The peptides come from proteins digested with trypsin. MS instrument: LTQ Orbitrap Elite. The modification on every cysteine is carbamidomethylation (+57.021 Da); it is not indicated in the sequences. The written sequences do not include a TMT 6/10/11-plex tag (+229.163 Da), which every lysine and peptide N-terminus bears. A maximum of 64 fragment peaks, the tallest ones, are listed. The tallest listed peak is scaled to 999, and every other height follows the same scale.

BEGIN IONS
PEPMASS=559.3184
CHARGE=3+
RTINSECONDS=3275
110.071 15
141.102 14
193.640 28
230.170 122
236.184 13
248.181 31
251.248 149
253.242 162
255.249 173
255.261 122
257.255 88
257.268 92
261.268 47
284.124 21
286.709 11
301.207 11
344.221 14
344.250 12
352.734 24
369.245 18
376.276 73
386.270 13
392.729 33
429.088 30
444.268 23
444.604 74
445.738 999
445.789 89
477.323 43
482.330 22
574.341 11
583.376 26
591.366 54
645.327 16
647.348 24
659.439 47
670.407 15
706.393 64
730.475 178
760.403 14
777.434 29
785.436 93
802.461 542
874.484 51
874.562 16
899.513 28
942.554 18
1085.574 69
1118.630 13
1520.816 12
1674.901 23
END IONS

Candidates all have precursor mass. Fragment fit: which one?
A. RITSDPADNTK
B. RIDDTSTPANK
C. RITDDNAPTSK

(A)

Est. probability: 0.99
Identified fragments: b1^2+ at 193.640, tag ion at 230.170, internal DPA at 284.124, b4^2+ at 344.221, y1 at 376.276, b1 at 386.270, b5-H2O^2+ at 392.729, y2 at 477.323, b2-NH3 at 482.330, y3-NH3 at 574.341, b3-NH3 at 583.376, y3 at 591.366, b4-NH3 at 670.407, y4 at 706.393, y5-NH3 at 760.403, y5 at 777.434, b5-NH3 at 785.436, b5 at 802.461, y6 at 874.484, b6 at 899.513, b8 at 1085.574